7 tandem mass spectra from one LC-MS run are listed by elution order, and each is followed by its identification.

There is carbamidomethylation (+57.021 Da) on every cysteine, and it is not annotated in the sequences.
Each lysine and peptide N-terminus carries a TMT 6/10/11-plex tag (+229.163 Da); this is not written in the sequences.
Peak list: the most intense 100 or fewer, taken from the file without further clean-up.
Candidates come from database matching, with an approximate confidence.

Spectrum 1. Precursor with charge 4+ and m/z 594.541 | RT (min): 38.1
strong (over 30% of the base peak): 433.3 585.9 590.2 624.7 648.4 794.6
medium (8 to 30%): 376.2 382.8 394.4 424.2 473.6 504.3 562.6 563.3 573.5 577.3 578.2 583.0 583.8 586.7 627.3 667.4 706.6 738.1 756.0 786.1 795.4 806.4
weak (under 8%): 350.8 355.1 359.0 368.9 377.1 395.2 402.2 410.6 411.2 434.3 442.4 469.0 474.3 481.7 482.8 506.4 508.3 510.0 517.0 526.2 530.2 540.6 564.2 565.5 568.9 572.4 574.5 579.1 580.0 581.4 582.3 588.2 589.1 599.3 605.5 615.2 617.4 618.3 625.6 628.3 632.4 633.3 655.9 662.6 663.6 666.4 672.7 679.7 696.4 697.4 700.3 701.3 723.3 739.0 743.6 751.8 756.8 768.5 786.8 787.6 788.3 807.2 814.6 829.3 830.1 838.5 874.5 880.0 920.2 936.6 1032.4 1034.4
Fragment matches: 382.8 b5++; 394.4 y7++; 402.2 b2; 433.3 b6++; 504.3 y13+++; 563.3 y5; 564.2 y5 13C; 583.8 y15+++; 590.2 p-H2O++++; 627.3 b4; 628.3 b4 13C; 700.3 y6; 706.6 y12++; 756.0 y13++; 786.1 b12-H2O++; 794.6 b12++; 806.4 y14++
Top candidate: ATPQHTVSFTCESHGFSPR - very high, 99%
Mods: only the fixed ones | Cleavages seen: 8 of 18 | Precursor neutral mass: 2374.135 Da

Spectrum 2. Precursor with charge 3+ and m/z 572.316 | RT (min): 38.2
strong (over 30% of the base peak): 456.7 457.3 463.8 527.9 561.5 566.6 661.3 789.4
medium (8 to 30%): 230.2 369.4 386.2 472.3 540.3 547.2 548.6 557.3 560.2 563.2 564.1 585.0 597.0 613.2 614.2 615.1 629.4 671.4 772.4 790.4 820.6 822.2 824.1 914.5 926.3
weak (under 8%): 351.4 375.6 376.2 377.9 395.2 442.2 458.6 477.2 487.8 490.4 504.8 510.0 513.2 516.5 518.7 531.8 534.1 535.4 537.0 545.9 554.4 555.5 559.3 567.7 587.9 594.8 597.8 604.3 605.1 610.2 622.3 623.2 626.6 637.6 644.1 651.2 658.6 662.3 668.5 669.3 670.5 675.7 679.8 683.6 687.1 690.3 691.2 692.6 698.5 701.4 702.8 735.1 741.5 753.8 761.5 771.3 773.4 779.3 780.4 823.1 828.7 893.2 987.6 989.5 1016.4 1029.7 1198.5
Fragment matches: 376.2 y1; 463.8 y6++ or b6++; 472.3 b2 or y2-H2O; 513.2 y7++; 527.9 b7++; 547.2 y3; 559.3 b3; 566.6 p-H2O+++; 585.0 b8++; 613.2 b9++ or y9-H2O++; 622.3 y9++; 661.3 y4; 690.3 b4; 691.2 b4 13C; 772.4 y5-NH3; 773.4 y5-NH3 13C; 789.4 y5 or b5; 926.3 y6 or b6
Top candidate: IESMVHQNGNK - very high, 99%
Mods: only the fixed ones | Cleavages seen: 6 of 10 | Taxon: Homo sapiens | Precursor neutral mass: 1713.926 Da

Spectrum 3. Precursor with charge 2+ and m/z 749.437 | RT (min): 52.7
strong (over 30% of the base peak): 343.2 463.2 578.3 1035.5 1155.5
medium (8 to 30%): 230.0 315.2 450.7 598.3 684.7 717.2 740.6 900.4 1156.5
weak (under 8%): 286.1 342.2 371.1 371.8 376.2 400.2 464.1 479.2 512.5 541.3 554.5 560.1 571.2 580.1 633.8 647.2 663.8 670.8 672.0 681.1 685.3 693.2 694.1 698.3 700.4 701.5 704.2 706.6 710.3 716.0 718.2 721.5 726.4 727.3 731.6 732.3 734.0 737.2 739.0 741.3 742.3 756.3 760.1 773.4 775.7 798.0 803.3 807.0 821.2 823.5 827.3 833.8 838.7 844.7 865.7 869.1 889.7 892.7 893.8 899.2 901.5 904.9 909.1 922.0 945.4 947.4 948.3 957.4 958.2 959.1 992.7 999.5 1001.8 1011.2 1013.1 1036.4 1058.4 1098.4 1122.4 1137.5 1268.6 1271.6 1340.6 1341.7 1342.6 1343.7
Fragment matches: 315.2 a1; 343.2 b1; 376.2 y1; 450.7 y6++; 463.2 y2; 464.1 y2 13C; 541.3 b3; 578.3 y3; 598.3 b4; 740.6 p-H2O++; 803.3 y5; 900.4 y6; 901.5 y6 13C; 957.4 y7; 958.2 y7 13C; 1035.5 b8; 1036.4 b8 13C; 1058.4 y8; 1137.5 y9-H2O; 1155.5 y9; 1156.5 y9 13C
Top candidate: LPTGPPQDSK - very high, 99%
Mods: only the fixed ones | Cleavages seen: 8 of 9 | Taxon: Homo sapiens | Precursor neutral mass: 1496.859 Da

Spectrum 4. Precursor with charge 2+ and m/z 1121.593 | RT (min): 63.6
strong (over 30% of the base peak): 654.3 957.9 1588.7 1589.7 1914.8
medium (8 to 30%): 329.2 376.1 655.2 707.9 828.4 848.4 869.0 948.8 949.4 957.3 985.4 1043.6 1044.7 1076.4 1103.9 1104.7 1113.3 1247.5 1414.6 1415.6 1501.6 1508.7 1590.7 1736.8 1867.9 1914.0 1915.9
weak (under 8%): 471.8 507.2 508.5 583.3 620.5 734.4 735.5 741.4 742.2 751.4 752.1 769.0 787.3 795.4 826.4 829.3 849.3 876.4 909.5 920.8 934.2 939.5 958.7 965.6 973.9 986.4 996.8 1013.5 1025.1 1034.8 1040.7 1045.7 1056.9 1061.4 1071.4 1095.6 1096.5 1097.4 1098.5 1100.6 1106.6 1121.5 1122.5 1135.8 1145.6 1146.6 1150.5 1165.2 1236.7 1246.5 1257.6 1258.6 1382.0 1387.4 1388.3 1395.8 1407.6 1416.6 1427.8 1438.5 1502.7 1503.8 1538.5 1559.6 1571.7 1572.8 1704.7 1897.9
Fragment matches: 329.2 b1; 376.1 y1; 507.2 y2; 654.3 b4; 707.9 y10++; 734.4 y4; 741.4 b5; 751.4 y11++; 828.4 b6; 829.3 b6 13C; 848.4 y5; 849.3 y5 13C; 957.9 y15++; 985.4 y6; 986.4 y6 13C; 1113.3 p-NH3++; 1145.6 y7; 1146.6 y7 13C; 1246.5 y8; 1257.6 b10; 1258.6 b10 13C; 1414.6 y10; 1415.6 y10 13C; 1501.6 y11; 1502.7 y11 13C; 1508.7 b12; 1571.7 y12-NH3; 1572.8 y12-NH3 13C; 1588.7 y12; 1914.0 y15
Top candidate: VPLDSSPATCHNNIMK - very high, 99%
Mods: only the fixed ones | Cleavages seen: 11 of 15 | Taxon: Homo sapiens | Precursor neutral mass: 2241.171 Da

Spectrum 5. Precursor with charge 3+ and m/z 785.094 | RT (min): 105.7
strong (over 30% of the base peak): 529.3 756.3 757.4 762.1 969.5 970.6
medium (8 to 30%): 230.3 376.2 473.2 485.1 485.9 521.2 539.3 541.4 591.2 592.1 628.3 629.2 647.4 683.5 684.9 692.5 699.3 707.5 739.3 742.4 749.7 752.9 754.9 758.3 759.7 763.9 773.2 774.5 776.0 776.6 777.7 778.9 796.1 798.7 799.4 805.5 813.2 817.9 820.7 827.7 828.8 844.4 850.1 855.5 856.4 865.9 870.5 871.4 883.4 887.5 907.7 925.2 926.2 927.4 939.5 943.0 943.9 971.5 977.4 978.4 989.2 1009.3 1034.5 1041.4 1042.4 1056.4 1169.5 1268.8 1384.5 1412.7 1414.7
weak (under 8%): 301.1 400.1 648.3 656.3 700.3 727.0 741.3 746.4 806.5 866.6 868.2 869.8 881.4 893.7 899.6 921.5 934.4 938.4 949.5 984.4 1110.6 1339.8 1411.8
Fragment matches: 376.2 y1; 539.3 y2; 647.4 b11-H2O++; 656.3 b11++; 684.9 b12++; 692.5 y11++; 699.3 y3; 700.3 y3 13C; 739.3 y4-NH3; 742.4 b5; 749.7 b13++; 756.3 y4; 757.4 y4 13C; 778.9 p-H2O+++; 799.4 b14++; 855.5 y5; 856.4 y5 13C; 870.5 b6; 969.5 b7 or y16++; 984.4 y6; 989.2 b17++ or y17-H2O++; 1041.4 y7
Top candidate: QGTLIQVPSSAGEVGCYK picked at isotope +1 - high, 90%; alternatively APFGPRNGTAWIYTSEK - very low, 5%
Mods: only the fixed ones | Cleavages seen: 10 of 17 | Precursor neutral mass: 2352.260 Da (M+1 peak)

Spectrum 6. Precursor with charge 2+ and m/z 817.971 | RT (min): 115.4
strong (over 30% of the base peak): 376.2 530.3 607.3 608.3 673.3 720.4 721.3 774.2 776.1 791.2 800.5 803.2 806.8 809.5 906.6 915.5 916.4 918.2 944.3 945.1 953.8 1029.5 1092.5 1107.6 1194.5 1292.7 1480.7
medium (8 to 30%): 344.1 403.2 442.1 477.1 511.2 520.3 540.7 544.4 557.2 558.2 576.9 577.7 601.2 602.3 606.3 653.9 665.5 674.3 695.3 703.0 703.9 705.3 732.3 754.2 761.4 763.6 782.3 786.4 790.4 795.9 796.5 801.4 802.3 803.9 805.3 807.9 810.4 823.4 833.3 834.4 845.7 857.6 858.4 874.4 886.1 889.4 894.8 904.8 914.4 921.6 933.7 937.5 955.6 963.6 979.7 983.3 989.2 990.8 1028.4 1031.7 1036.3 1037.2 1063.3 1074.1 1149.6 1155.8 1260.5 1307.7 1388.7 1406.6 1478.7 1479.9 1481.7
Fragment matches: 344.1 b1; 376.2 y1; 403.2 a2; 520.3 y3; 544.4 b3; 607.3 y4; 673.3 b4; 720.4 y5; 802.3 b5; 915.5 b6; 1028.4 b7
Top candidate: NSLEELISGSK - very high, 99%
Mods: only the fixed ones | Cleavages seen: 8 of 10 | Taxon: Homo sapiens | Precursor neutral mass: 1633.927 Da

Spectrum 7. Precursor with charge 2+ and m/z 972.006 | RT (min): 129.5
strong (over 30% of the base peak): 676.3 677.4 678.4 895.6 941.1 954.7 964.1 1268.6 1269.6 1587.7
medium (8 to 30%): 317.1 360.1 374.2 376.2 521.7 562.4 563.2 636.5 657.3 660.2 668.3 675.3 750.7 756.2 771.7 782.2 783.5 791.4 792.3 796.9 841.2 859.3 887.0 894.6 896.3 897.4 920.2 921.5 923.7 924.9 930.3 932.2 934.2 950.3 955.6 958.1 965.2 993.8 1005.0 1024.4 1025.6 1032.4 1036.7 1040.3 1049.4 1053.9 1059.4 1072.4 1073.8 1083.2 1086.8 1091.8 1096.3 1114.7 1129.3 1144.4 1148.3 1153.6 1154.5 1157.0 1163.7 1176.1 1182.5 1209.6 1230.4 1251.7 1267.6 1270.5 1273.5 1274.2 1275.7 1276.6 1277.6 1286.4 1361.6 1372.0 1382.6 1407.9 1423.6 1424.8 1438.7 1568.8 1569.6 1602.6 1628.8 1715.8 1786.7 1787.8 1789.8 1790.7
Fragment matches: 317.1 b1; 374.2 b2; 376.2 y1; 562.4 y2; 668.3 b4; 676.3 y3; 782.2 b5; 791.4 y4; 895.6 b6; 1267.6 b9; 1275.7 y8; 1276.6 y8 13C; 1569.6 y10
Top candidate: SGFFNLQEDNWK - high, 90%
Mods: only the fixed ones | Cleavages seen: 9 of 11 | Taxon: Homo sapiens | Precursor neutral mass: 1941.997 Da

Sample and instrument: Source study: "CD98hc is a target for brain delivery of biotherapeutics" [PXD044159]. The sample was taken from Homo sapiens. Brain capillaries lysed in DDM buffer, sonicated, reduced/alkylated, TCA-precipitated, LysC/trypsin digested, TMT 10-plex labelled, pooled, high-pH reversed-phase fractionated into 8 fractions; LC-MS2/MS3 on Orbitrap Fusion. Proteins were proteolysed with trypsin. Fragment spectra were generated by CID and measured on Orbitrap Fusion. Low-resolution MS/MS; allow 0.5 m/z on fragment masses.